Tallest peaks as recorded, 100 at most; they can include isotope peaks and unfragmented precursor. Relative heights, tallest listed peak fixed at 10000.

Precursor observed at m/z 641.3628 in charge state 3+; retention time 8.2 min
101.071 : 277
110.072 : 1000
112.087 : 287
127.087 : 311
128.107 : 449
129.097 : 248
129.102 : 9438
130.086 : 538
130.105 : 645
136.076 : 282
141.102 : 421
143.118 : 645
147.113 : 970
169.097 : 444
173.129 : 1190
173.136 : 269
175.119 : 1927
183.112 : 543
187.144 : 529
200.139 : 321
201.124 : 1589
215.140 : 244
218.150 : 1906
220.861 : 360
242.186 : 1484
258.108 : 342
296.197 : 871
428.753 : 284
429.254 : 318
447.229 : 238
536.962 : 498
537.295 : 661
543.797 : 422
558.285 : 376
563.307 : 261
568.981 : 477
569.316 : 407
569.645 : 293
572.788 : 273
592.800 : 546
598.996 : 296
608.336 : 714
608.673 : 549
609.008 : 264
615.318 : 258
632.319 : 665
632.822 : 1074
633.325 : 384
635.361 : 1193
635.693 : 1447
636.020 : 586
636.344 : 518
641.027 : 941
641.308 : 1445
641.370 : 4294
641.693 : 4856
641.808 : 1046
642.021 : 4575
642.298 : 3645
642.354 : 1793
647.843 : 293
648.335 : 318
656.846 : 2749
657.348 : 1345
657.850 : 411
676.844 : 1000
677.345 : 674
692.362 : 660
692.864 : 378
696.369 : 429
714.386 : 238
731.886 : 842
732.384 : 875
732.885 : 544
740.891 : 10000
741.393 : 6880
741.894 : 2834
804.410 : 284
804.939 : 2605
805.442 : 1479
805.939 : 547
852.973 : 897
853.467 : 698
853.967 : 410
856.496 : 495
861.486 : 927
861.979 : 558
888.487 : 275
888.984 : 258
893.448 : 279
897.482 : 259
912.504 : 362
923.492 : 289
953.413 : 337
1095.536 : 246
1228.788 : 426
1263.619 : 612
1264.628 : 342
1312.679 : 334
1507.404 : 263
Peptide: VTIKPAPETEK(+14.02)RPQDAK
P(correct): 90%
Formula: C84H144N24O27; Calculated mass: 1921.0633 Da; Precursor error: +1.7 ppm; Bond coverage: 12 of 16; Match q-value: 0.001; Protein match: Complement C3 (C3, P01024); Protein positions: 1365-1381; Organism: Homo sapiens; Precursor neutral mass: 1921.067 Da; Stretches of unproven order: P7-E8, T9-E10, P13-D15
Fragment assignments:
y13(2+): 740.891
y1-18: 129.102
y13(2+) isotope: 741.393
y13(2+) 2nd isotope: 741.894
y11(2+): 656.846
y14(2+): 804.939
y2: 218.150
b2: 201.124
int IK: 242.186
y14(2+) isotope: 805.442
parent-18(3+) isotope: 635.693
y11(2+) isotope: 657.348
parent-18(3+): 635.361
a2: 173.129
y1: 147.113
y15(2+): 861.486
b15(2+): 852.973
y13-17(2+): 732.384
b3-18: 296.197
y13-18(2+): 731.886
y16(3+): 608.336
b15(2+) isotope: 853.467
y14(3+) isotope: 537.295
y12(2+): 692.362
y1-18 isotope: 130.105
y16(3+) isotope: 608.673
y14(2+) 2nd isotope: 805.939
y13-17(2+) isotope: 732.885
b2-18: 183.112
y1-17: 130.086
int TI-28: 187.144
y14(3+): 536.962
y7: 856.496
int PA: 169.097
y6-18: 696.369
y9(2+): 543.797
int PA-28: 141.102
y11(2+) 2nd isotope: 657.850
b15(2+) 2nd isotope: 853.967
y12(2+) isotope: 692.864
y5: 558.285
y11: 1312.679
y2-18: 200.139
y11-17(2+): 648.335
y11-18(2+): 647.843
imm R-17: 112.087
y7(2+): 428.753
imm Q: 101.071
b16(2+): 888.487
y16(3+) 2nd isotope: 609.008
b16(2+) isotope: 888.984
int TI: 215.140
y6: 714.386

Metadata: Sample organism: Homo sapiens. Sample conditions: material: lung tissue, laser capture microdissected; clinical group: non-fibrotic control. enzyme=trypsin. Acquired on Q Exactive HF with HCD.